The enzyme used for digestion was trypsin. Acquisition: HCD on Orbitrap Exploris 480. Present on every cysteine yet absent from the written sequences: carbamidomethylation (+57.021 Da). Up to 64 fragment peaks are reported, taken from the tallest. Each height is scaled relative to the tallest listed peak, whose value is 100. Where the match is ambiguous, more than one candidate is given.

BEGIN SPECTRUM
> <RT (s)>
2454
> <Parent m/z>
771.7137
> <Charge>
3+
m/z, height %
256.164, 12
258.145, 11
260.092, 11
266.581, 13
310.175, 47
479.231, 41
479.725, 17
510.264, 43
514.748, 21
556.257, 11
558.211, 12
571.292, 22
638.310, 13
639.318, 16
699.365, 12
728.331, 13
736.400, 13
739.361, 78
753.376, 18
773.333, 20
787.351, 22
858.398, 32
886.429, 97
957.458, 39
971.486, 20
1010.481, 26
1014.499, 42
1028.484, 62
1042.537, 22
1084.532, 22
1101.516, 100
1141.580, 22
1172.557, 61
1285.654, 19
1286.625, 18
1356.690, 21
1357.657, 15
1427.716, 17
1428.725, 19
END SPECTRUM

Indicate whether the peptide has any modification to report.
No, nothing to report.

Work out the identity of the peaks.
310.175	y2 +YK
510.264	y4 +AE
638.310	y5 +Q
739.361	y6 +T
1014.499	y8 +QF
1101.516	y9 +S
1172.557	y10 +A
1285.654	y11 +L
1356.690	y12 +A
258.145	b3 +GLS
773.333	b8
886.429	b9 +I
957.458	b10 +A
1028.484	b11 +A
1141.580	b12 +L
1427.716	b15 +ASQ
1010.481	b11-H2O
256.164	int(IAA)
1428.725	b15 M+1

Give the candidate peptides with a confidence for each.
GLSGDDEVIAALASQFTQAEYK
Posterior probability: 99%

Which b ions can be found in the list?
b3, b8, b9, b10, b11, b12 and b15.